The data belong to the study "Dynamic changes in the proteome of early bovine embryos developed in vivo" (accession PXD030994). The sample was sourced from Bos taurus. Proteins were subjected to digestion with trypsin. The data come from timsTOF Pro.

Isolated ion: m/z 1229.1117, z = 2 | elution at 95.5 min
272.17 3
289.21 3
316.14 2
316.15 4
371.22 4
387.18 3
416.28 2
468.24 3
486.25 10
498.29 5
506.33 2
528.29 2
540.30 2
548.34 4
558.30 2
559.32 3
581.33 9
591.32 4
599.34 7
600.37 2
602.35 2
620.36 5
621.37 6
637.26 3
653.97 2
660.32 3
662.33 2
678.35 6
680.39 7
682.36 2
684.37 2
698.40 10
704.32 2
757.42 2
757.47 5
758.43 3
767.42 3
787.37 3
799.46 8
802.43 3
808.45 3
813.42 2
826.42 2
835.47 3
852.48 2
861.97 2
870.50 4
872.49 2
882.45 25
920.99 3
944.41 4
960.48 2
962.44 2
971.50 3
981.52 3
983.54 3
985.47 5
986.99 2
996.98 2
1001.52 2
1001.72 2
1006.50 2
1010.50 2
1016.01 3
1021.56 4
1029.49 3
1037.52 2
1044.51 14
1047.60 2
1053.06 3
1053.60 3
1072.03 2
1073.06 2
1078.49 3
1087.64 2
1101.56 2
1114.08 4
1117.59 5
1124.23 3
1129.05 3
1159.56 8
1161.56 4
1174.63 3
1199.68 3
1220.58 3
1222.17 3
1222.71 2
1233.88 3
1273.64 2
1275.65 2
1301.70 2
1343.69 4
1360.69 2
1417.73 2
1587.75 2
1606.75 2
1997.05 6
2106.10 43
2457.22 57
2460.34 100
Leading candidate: TVDIGIVTAEDALNYGFSGVM[Oxidation]LR
Assignment confidence: very strong
Chemical formula: C108H173N27O36S; Precursor error: -6.9 ppm; Backbone bonds with an ion: 12 of 22; Source protein: NADH dehydrogenase [ubiquinone] iron-sulfur protein 2, mitochondrial (NDUFS2, P17694); Residues: 272-294; Species: Bos taurus; Residues the ladder does not order: T1-V2, I4-G5, E10-D11, A12-L13, N14-Y15, G16-F17, G19-R23
Marked peaks: 316.15 -> b3, 468.24 -> b5-H2O, 486.25 -> b5, 581.33 -> b6-H2O, 591.32 -> y5, 599.34 -> b6, 678.35 -> y6, 680.39 -> b7-H2O, 698.40 -> b7, 799.46 -> b8, 852.48 -> b9-H2O, 870.50 -> b9, 882.45 -> y8, 981.52 -> b10-H2O, 1006.50 -> y19-NH3^2, 1129.05 -> y21^2, 1159.56 -> y10, 1343.69 -> y12, 1587.75 -> y14